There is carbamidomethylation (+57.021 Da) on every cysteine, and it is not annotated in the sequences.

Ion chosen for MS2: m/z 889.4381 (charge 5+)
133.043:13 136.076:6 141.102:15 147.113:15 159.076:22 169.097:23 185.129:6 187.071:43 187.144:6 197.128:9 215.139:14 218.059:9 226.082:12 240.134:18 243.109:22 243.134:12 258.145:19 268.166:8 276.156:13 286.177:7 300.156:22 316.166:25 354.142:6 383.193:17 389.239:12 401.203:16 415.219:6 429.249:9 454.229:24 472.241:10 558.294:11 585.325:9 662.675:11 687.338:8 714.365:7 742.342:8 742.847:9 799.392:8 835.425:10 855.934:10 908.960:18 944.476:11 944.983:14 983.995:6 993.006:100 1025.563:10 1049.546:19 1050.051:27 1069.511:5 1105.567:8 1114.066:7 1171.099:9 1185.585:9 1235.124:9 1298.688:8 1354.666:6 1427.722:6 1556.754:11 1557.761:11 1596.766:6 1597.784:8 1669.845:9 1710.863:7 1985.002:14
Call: DALTAIEKPTGDEQSSGCLENQLPAFLEELCHEKEILEK via the M+1 peak
Confidence: fairly confident
Not ruled out: n/a
Mods: only the fixed ones; Explained intensity: 83%; Backbone bonds with an ion: 20 of 38; Observed mass: 4442.154 Da (M+1 peak); Order not fixed by the main ion series: D1-A2, K8-S15, S16-L19, E20-Q22, L27-E28, H32-I36
Assignments: {"imm C(cam)": 133.04, "PA-CO internal": 141.10, "y1": 147.11, "a2": 159.08, "PA internal": 169.10, "AL internal": 185.13, "b2": 187.07, "LT-CO internal": 187.14, "LT-H2O internal": 197.13, "LT internal": 215.14, "GC internal": 218.06, "NQ internal": 243.11, "IE internal": 243.13, "y2-H2O": 258.15, "ALT-H2O internal": 268.17, "y2": 276.16, "ALT internal": 286.18, "b3": 300.16, "PAF internal": 316.17, "b4-H2O": 383.19, "y3": 389.24, "b4": 401.20, "TAIE internal": 415.22, "LPAF internal": 429.25, "b5-H2O": 454.23, "b5": 472.24, "PAFLE internal": 558.29, "b6": 585.33, "PAFLEE internal": 687.34, "b7": 714.37, "y13 2+": 835.43, "y14 2+": 908.96, "y15 2+": 944.48, "y15 2+ isotope": 944.98, "y16-H2O 2+": 984.00, "y16 2+": 993.01, "y8": 1025.56, "y17 2+": 1049.55, "y17 2+ isotope": 1050.05, "y9": 1185.59, "y20 2+": 1235.12, "y10": 1298.69, "y11": 1427.72, "b15": 1556.75, "b15 isotope": 1557.76, "y13": 1669.85, "y16": 1985.00}

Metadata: Sample origin: Homo sapiens. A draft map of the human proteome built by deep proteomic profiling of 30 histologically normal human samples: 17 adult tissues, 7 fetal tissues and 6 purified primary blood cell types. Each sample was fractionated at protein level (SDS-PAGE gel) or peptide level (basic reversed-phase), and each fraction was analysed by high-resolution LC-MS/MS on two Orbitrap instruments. Conditions of this sample: clinical group: histologically normal; time: fetal; material: gut; extract: SDS-PAGE gel protein fractionation; method: gel fractionation, LTQ Orbitrap Velos; fraction: 10. The digestion used trypsin. The technique used to fragment the peptides was HCD.